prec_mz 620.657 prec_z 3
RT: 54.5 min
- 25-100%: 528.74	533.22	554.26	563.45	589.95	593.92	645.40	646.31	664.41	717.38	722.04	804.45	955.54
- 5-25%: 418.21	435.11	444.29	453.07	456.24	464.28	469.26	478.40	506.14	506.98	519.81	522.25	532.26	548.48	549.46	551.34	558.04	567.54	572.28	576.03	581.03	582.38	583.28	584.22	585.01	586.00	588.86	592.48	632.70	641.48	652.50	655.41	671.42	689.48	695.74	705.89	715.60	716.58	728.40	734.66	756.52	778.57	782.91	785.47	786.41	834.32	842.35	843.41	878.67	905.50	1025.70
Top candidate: GGSLKGDIGGLTSALDNQ[Deamidated]R (70%); alternatively GGSLKGDIGGLTSALDN[Deamidated]QR (30%)
From protein: Voltage-dependent R-type calcium channel subunit alpha-1E (Cacna1e, Q61290)
Residues: 854-872
Protein's organism: Mus musculus
Precursor neutral mass: 1858.949 Da
Fragment assignments, taking the likeliest candidate:
| m/z | ion |
|---|---|
| 418.21 | y3 |
| 478.40 | b11^2 |
| 528.74 | b12^2 |
| 533.22 | y4 |
| 563.45 | b13-H2O^2 |
| 572.28 | b13^2 |
| 646.31 | y5 |
| 664.41 | b15^2 |
| 717.38 | y6 |
| 722.04 | b16^2 |
| 728.40 | b8 |
| 785.47 | b9 |
| 804.45 | y7 |
| 842.35 | b10 |
| 905.50 | y8 |
| 955.54 | b11 |

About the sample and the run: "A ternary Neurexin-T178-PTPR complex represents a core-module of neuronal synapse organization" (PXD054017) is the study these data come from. Species listed for the study: Mus musculus and Rattus norvegicus. Experimental condition: material: brain membrane fraction; treatment: affinity purification with anti-CAC1E; method: Orbitrap Elite, CID top10. Digest: trypsin. The data were collected using CID fragmentation. Fragments were measured at unit resolution, so match them within 0.5 m/z.